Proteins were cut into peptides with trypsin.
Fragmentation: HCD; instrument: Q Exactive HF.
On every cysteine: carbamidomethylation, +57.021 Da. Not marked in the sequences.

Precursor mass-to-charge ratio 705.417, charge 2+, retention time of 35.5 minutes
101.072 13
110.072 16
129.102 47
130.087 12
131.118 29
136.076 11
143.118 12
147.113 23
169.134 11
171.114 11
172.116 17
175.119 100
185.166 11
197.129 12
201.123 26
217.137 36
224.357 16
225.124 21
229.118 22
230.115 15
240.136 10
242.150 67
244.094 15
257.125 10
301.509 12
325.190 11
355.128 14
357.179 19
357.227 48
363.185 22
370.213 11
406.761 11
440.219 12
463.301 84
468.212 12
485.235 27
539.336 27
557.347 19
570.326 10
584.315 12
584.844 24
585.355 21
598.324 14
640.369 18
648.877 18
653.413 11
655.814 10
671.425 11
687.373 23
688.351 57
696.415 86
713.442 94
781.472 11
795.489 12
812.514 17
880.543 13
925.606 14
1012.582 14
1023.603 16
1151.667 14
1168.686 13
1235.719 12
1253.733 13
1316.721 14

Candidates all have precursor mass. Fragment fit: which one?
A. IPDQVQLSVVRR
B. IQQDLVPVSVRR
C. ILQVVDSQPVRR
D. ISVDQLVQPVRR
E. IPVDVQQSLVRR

It's B: IQQDLVPVSVRR.

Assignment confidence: 0.99
Matched peaks: y1 = 175.12; y6 = 713.44; precursor-18^2 = 696.42; y8^2 = 463.30; b2 = 242.15; y6^2 = 357.23; b4 = 485.24; internal-PVSVR = 539.34; internal-DL-28 = 201.12; y10^2 = 584.84; internal-DL = 229.12; b2-17 = 225.12; internal-QDL = 357.18; y11-17^2 = 640.37; y11^2 = 648.88; y7 = 812.51; y9-17 = 1023.60; internal-QD = 244.09; b5 = 598.32; y10-17 = 1151.67; y8 = 925.61; y10 = 1168.69; immonium Q = 101.07; y7-17 = 795.49; b4-17 = 468.21; b11 = 1235.72; internal-VP = 197.13; y7^2 = 406.76; internal-VP-28 = 169.13; b3 = 370.21; a5 = 570.33; internal-QQ = 257.13